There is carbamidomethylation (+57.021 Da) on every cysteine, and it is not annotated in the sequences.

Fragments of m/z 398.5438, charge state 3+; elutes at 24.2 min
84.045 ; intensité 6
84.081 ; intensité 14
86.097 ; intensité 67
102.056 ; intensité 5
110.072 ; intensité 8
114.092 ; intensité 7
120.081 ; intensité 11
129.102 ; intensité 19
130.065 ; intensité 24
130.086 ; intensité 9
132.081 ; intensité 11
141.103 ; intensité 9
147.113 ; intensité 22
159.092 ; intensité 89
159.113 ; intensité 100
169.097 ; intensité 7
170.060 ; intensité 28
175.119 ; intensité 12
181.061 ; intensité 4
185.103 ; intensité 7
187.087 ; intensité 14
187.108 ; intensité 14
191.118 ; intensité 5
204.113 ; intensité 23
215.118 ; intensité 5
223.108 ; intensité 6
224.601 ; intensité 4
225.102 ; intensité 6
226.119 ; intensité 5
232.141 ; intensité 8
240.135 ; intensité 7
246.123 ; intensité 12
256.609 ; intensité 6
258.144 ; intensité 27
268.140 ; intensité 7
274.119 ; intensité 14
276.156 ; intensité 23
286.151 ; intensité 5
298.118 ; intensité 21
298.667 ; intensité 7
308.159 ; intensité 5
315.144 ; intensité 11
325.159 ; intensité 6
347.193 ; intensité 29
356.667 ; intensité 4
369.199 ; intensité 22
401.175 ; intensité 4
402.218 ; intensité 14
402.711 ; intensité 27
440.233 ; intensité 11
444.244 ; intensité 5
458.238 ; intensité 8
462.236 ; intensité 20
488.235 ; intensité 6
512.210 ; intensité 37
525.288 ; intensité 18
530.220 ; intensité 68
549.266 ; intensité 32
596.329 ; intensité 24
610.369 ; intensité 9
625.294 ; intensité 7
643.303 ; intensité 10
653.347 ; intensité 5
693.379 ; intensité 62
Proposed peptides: {"SVWQPAGVHGR": "99%"}
PTMs: none; Error: -0.5 ppm; Protein match: Malto-oligosyltrehalose trehalohydrolase (treZ, Q0RNX1); Position in protein: 66-76; Taxon: Frankia alni; Order not fixed by the main ion series: S1-V2, W3-Q4, G7-V8
Peak identities:
Q-NH3 immonium 84.045
H immonium 110.072
W immonium 159.092
a2 159.113
b2-H2O 169.097
y1 175.119
y3 2+ 185.103
b2 187.108
int. PAG 226.119
y2 232.141
y6 2+ 298.667
y7 2+ 347.193
y3 369.199
y8-NH3 2+ 402.711
y5 525.288
y6 596.329
y7 693.379
Likely co-fragmented peptide: EREDLSWEK, 3+, precursor 397.86. Ions: y1 147.113, y2 276.156, b2 286.151, y3 462.236, b4 530.220, y4 549.266, b5 643.303

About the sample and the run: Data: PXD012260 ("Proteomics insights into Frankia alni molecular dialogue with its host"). In terms of species, the sample is from Frankia alni ACN14a. Experimental condition: strain: ACN14a. Protein cleavage by trypsin. MS used: Q Exactive.